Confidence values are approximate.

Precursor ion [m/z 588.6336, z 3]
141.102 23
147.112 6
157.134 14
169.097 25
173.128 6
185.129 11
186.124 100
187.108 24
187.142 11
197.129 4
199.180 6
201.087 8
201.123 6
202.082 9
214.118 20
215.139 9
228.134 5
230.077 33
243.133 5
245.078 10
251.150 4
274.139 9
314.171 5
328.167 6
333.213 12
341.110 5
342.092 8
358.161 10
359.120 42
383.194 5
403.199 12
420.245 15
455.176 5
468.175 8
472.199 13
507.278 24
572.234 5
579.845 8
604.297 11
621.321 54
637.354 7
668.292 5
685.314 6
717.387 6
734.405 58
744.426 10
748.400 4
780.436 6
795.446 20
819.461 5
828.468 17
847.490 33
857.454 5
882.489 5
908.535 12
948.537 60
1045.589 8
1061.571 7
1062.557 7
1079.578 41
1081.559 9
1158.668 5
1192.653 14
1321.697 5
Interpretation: NVNDELMTLLNSSK(cm)K - low; else NVNDELMTLLNSSKK(cm) - very low
Precursor neutral mass: 1762.879 Da
Peaks accounted for (top candidate):
  147.112 y1
  333.213 y2
  420.245 y3
  507.278 y4
  621.321 y5
  734.405 y6
  847.490 y7
  948.537 y8
  1079.578 y9
  1192.653 y10
  1321.697 y11
  214.118 b2
  572.234 b5
  685.314 b6
  604.297 y5-NH3
  1061.571 y9-H2O
  1062.557 y9-NH3
  668.292 b6-NH3
  186.124 a2
  187.142 TL-CO internal
  197.129 TL-H2O internal
  202.082 NS internal
  215.139 TL internal
  228.134 LN internal
  230.077 ND internal
  243.133 EL internal
  245.078 DE internal
  274.139 SK(cm) internal
  341.110 NDE-H2O internal
  358.161 DEL internal
  359.120 NDE internal

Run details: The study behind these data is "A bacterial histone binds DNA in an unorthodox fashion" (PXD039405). Experimental condition: organism: Bdellovibrio bacteriovorus; material: cells; extract: whole cell extract; method: Q Exactive, HCD, 120 min gradient. Digest: trypsin. How were the ions fragmented? By HCD.